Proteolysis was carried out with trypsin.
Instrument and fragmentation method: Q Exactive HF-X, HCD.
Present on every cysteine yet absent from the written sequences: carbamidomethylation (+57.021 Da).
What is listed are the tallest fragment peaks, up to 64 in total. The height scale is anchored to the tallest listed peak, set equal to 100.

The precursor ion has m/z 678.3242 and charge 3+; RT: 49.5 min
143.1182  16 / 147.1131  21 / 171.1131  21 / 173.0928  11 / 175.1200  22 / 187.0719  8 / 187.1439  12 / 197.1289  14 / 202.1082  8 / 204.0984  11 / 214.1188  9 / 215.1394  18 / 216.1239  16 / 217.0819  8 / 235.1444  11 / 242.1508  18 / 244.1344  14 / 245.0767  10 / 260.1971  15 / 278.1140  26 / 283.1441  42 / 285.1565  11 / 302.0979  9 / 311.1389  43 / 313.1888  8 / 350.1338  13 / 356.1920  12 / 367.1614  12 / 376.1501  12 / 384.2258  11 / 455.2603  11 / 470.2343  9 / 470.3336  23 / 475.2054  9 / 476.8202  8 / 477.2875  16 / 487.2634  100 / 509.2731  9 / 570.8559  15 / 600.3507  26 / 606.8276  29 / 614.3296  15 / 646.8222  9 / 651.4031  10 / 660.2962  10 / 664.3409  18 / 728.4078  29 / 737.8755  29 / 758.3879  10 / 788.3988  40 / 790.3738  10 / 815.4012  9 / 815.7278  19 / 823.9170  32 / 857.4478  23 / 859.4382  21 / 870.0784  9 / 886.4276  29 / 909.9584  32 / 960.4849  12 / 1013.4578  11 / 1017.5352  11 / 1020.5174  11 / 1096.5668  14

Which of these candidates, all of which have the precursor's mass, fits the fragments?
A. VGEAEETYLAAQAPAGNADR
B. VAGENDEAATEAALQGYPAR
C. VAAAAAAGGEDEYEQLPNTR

Choice C, VAAAAAAGGEDEYEQLPNTR.

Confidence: 99%
Explained peaks: {"143.1182": "a2", "171.1131": "b2", "175.1200": "y1", "214.1188": "internal AAA", "242.1508": "b3", "244.1344": "y4++", "285.1565": "internal AAAA", "302.0979": "internal GED", "313.1888": "b4", "356.1920": "y6-NH3++", "384.2258": "b5", "455.2603": "b6", "470.2343": "y4-NH3", "487.2634": "y4", "600.3507": "y5", "728.4078": "y6", "857.4478": "y7", "1013.4578": "b12", "1020.5174": "y8"}